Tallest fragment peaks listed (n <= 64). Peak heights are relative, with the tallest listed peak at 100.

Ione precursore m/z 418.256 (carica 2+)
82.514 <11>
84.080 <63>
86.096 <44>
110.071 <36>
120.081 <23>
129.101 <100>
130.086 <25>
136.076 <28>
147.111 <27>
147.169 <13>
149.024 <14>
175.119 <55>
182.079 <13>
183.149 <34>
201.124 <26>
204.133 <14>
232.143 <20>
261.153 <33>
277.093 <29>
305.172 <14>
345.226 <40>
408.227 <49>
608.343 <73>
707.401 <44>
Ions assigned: 147.111 y1 +K | 204.133 y2 +G | 261.153 y3 +G | 408.227 y4 +F | 608.343 y6 +SI | 707.401 y7 +V | 129.101 y1-18 | 130.086 y1-17 | 201.124 SI internal | 84.080 K-17 immonium | 86.096 L/I immonium | 120.081 F immonium
Top candidate: KVSIFGGK
Probability: 99%
Mods: none
Share of listed intensity explained: 63%

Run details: Sample details: organism: Saccharomyces cerevisiae. Cleavage enzyme: trypsin. Fragmentation method: HCD.